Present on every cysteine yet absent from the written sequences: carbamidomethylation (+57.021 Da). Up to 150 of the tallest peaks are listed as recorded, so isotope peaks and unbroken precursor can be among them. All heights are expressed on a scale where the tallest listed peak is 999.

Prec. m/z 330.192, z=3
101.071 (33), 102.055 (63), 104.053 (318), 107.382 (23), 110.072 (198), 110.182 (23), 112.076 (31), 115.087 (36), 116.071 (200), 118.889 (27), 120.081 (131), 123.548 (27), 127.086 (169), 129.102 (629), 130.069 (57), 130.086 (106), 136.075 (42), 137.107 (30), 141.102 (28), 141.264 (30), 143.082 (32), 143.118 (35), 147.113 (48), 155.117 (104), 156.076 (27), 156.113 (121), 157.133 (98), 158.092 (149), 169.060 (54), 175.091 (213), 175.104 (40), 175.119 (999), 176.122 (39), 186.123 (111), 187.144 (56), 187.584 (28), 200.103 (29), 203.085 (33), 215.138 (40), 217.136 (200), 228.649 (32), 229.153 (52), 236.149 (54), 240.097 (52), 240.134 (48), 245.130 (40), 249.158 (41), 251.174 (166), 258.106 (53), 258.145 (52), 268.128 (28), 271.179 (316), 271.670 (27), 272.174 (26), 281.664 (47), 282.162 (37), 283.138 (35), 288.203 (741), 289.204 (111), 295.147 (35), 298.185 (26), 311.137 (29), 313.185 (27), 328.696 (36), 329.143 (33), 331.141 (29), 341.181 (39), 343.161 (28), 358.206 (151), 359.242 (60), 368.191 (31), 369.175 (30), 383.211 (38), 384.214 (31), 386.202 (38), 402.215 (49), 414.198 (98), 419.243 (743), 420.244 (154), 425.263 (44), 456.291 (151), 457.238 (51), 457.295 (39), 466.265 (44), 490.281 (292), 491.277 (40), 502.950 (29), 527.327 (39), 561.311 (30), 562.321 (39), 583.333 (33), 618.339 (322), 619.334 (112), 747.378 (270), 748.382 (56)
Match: IKEGAAMIR (confidence 98%)
Elemental formula: C42H77N13O12S | Calculated mass: 987.5535 Da | Intensity explained: 56% | Bonds covered: 6 of 8 | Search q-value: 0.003 | Neutral mass: 987.554 Da | Residues whose order the peaks leave open: I1-K2, G4-A5
What each peak is:
102.055 immonium E
104.053 immonium M
115.087 int(AA-CO)
143.082 int(AA)
158.092 y1-NH3
175.091 int(AM-CO)
175.119 y1
176.122 y1 13C
200.103 int(GAA)
203.085 int(AM)
217.136 int(MI-CO)
240.097 int(EGA-H2O)
240.134 int(KE-H2O)
245.130 int(MI)
258.106 int(EGA)
258.145 int(KE)
271.179 y2-NH3
288.203 y2
289.204 y2 13C
329.143 int(EGAA)
331.141 int(GAAM)
386.202 int(KEGA)
402.215 y3-NH3
419.243 y3
420.244 y3 13C
490.281 y4
618.339 y6
747.378 y7
748.382 y7 13C

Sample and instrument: Organism of origin: Neurospora crassa. The sample: strain: FGSC 2489; genotype: wild type; medium: Vogel's salts, pre-grown on 2% sucrose; treatment: glucomannodextrins; dose: 2 mM; time: 2 minute. The digestion used trypsin. Measurements were performed with Q Exactive as the instrument.